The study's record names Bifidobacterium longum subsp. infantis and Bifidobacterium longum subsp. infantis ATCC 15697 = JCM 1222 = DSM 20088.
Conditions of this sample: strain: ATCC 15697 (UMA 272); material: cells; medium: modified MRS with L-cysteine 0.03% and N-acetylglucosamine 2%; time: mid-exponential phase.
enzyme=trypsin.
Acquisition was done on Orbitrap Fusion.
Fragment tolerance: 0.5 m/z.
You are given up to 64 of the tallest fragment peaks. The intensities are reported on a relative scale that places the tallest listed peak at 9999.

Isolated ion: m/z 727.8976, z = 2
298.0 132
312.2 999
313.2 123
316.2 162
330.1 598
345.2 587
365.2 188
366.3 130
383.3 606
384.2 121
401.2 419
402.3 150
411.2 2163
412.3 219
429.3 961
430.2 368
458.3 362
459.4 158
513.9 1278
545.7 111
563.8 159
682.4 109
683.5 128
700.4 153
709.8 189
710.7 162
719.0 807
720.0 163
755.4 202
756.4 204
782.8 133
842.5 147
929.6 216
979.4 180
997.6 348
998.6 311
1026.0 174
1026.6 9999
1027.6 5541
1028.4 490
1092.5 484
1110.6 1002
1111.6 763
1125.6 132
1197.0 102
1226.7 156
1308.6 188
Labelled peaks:
- 312.2: b3-18
- 330.1: b3
- 345.2: y3
- 401.2: a4
- 411.2: b4-18
- 412.3: b4-18+i
- 429.3: b4
- 430.2: b4+i
- 458.3: y4
- 513.9: y10^2
- 719.0: parent-18^2
- 755.4: y7
- 929.6: y9
- 997.6: b10
- 1026.6: y10
- 1027.6: y10+i
- 1092.5: b11-18
- 1110.6: b11
- 1111.6: b11+i
Potential peptides:
- LDTVPSSPAEIPTK, 0.90
Intensity explained: 84%
Cleavages seen: 6 of 13
Source protein: UspA domain protein (Blon_2144, B7GUQ9)
Precursor neutral mass: 1453.781 Da
Order not fixed by the main ion series: L1-T3, P8-E10, P12-K14